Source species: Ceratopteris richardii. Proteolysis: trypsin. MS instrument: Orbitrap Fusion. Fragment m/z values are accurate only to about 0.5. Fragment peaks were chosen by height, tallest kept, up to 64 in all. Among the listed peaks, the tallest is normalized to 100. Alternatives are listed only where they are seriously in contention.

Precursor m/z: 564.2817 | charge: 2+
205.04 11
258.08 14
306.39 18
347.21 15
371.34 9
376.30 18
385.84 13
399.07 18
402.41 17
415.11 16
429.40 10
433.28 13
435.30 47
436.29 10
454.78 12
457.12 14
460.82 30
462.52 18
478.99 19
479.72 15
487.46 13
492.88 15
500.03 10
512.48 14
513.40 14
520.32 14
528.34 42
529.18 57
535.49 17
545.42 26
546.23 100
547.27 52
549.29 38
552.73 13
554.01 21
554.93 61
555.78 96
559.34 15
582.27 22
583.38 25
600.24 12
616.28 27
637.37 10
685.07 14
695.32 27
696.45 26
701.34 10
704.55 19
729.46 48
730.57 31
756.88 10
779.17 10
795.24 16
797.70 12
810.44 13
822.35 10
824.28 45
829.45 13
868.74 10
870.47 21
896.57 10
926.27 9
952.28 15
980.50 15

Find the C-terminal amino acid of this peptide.
The residue is arginine (R).

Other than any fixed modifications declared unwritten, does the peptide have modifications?
No, none to report.

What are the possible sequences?
FGVELFEMR
Assignment confidence: almost certain

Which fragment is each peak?
205.04 = b2; 415.11 = b4-H2O; 433.28 = b4; 435.30 = y3; 436.29 = y3 13C; 528.34 = b5-H2O; 546.23 = b5; 554.93 = precursor-H2O 2+; 582.27 = y4; 695.32 = y5; 822.35 = b7; 824.28 = y6; 980.50 = y8

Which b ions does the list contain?
b2, b4, b5 and b7.